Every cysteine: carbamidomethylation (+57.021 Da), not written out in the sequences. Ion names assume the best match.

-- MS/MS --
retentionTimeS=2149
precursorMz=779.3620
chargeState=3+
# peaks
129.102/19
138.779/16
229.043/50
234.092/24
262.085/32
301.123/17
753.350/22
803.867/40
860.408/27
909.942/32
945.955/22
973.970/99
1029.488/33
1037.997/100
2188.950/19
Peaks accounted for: a2+ (234.092) | b2+ (262.085) | y13++ (753.350) | y14++ (803.867) | y15++ (860.408) | y16++ (909.942) | y18++ (973.970) | y19-NH3++ (1029.488) | y19++ (1037.997)
Matches:
1. TCQGAVITGQQCEGTGEEVRR (confidence 90%)
Modifications: only the fixed ones
Chemical formula: C91H154N32O36S2
Calculated mass: 2335.0645 Da
Precursor mass error: -0.1 ppm
Bond coverage: 6 of 20
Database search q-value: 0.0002
From protein: Adhesion G protein-coupled receptor B3 (ADGRB3, O60242)
Protein's organism: Homo sapiens
Precursor neutral mass: 2335.064 Da

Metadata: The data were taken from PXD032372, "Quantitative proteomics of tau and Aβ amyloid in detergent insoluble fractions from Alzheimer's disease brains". The material is from Homo sapiens. The sample: material: frontal cortex; clinical group: Alzheimer's disease. Digest: trypsin. Spectra were recorded on Orbitrap Eclipse using HCD fragmentation.